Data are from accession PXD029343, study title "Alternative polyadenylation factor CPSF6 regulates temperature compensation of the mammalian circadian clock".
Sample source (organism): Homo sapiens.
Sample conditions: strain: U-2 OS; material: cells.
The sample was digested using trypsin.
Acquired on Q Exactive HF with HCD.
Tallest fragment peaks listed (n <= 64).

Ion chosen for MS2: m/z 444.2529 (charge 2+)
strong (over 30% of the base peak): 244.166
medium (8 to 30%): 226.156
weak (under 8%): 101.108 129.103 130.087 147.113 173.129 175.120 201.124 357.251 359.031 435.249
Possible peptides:
#1 LSWSGIPK (favoured, 75%)
Observed mass: 886.491 Da
Fragment ions: 244.17 y2 | 226.16 y2-H2O | 173.13 a2 | 129.10 y1-H2O | 147.11 y1 | 201.12 b2 | 435.25 prec-H2O++ | 130.09 y1-NH3 | 101.11 K immonium | 357.25 y3